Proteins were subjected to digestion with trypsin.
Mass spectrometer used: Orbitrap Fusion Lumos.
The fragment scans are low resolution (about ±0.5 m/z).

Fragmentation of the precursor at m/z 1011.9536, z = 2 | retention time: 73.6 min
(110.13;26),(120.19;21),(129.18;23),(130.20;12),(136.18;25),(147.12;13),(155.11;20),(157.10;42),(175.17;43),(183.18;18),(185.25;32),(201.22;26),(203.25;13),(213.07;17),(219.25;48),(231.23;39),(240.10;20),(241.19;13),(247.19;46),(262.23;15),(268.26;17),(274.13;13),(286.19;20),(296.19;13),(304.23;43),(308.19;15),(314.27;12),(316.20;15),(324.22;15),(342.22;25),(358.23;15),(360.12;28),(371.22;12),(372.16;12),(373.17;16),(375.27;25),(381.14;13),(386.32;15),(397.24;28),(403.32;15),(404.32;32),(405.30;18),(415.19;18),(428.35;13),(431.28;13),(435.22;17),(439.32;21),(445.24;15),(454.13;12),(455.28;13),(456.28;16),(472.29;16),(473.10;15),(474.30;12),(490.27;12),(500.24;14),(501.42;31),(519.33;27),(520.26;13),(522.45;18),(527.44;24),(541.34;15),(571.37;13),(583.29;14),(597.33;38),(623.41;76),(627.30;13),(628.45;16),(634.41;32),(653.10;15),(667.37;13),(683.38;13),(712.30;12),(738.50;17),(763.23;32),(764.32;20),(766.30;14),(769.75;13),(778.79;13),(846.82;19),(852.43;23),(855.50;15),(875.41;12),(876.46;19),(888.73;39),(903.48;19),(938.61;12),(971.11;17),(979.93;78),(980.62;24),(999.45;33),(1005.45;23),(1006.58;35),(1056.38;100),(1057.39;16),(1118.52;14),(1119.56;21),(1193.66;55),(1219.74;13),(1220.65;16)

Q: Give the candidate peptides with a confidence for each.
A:
  M[Oxidation]VGYSFEHGFNDTFTVR (prob. 99%)

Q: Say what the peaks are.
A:
mz,ion
110.13,imm(H)
136.18,imm(Y)
157.10,y1-H2O
175.17,y1
219.25,a2
247.19,b2
274.13,y2
286.19,b3-H2O
304.23,b3
358.23,y3-NH3
375.27,y3
439.32,a4
522.45,y4
597.33,y10++
623.41,y5
683.38,b6-H2O
738.50,y6
852.43,y7
938.61,y16++
999.45,y8
1056.38,y9
1057.39,y9 M+1
1193.66,y10